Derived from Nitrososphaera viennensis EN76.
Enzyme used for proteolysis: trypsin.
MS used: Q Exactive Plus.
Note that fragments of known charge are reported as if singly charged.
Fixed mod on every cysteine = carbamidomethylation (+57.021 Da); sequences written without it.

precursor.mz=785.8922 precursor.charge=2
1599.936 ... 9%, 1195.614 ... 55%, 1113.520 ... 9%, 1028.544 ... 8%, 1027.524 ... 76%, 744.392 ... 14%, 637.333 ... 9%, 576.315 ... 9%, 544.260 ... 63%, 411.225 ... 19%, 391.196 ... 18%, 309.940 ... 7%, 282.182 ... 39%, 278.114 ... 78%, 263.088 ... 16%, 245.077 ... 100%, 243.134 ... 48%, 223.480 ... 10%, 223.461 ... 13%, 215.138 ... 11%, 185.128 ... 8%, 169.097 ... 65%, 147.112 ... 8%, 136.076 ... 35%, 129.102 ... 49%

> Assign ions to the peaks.
263.088 [y(2) +ED] | 544.260 [y(5) +PAI] | 278.114 [b(2) +YN] | 391.196 [b(3) +L] | 576.315 [b(5) +KG] | 1027.524 [b(10)] | 1195.614 [b(12) +PA] | 245.077 [y(2)-H2O] | 169.097 [internal PA] | 185.128 [internal AI] | 215.138 [internal IE-CO] | 243.134 [internal IE] | 282.182 [internal PAI] | 411.225 [internal EPAI] | 136.076 [imm(Y)]

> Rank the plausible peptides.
{"YNLKGPAGPEPAIED": "very strong, 99%"}

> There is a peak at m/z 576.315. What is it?
m/z 576.315 is identified as b(5), representing the first 5 residues (YNLKG), charge 1+.

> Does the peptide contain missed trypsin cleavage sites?
Cleavage did not occur after K4; the total is 1.

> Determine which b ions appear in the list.
b2, b3, b5, b10 and b12.